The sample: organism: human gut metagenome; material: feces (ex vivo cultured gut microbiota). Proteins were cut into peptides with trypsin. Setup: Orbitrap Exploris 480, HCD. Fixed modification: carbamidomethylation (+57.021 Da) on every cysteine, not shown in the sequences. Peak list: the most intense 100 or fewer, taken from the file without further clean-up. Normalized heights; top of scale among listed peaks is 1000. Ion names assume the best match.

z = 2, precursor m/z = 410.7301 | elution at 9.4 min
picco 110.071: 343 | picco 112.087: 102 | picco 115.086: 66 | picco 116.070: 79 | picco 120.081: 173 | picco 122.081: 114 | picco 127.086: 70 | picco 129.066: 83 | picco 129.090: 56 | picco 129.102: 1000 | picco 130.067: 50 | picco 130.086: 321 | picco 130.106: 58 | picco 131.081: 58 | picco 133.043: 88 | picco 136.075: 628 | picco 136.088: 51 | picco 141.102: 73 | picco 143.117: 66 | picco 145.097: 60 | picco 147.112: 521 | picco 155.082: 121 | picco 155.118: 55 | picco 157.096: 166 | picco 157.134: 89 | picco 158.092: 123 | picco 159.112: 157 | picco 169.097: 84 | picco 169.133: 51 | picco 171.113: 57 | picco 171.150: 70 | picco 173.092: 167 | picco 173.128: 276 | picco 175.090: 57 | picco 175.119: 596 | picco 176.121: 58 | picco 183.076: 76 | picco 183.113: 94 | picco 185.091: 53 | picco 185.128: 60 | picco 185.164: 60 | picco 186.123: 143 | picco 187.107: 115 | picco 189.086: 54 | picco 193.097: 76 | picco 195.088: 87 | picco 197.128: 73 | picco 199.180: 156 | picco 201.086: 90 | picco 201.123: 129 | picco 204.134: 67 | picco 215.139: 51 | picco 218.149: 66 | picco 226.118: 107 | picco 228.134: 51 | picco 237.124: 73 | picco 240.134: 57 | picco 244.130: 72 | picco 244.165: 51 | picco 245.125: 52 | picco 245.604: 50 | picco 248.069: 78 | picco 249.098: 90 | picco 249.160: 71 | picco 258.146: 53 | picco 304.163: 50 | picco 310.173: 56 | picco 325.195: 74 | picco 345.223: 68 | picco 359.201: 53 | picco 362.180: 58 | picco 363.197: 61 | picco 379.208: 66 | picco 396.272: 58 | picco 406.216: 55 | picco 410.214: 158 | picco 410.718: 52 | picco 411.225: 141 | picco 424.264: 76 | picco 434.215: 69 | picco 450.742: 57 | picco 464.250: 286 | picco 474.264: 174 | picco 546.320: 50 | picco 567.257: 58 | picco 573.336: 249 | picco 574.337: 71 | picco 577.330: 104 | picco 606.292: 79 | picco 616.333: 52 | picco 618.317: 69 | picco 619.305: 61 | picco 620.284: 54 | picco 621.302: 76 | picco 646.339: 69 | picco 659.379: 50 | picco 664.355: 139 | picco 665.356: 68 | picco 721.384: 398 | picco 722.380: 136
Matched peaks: 175.119 y1, 363.197 y3, 464.250 y4, 577.330 y5, 664.355 y6, 721.384 y7, 157.096 b2, 244.130 b3, 646.339 b7, 158.092 y1-NH3, 245.125 y2-NH3, 226.118 b3-H2O, 129.102 a2, 240.134 internal GSI-H2O, 258.146 internal GSI, 112.087 imm. R-NH3, 130.106 a2+i, 176.121 y1+i, 665.356 y6+i
ID: VGSITTSR [near certain]
Molecular formula: C33H61N11O13
Share of listed intensity explained: 30%
Precursor neutral mass: 819.446 Da
Order not shown by the fragments: T6-S7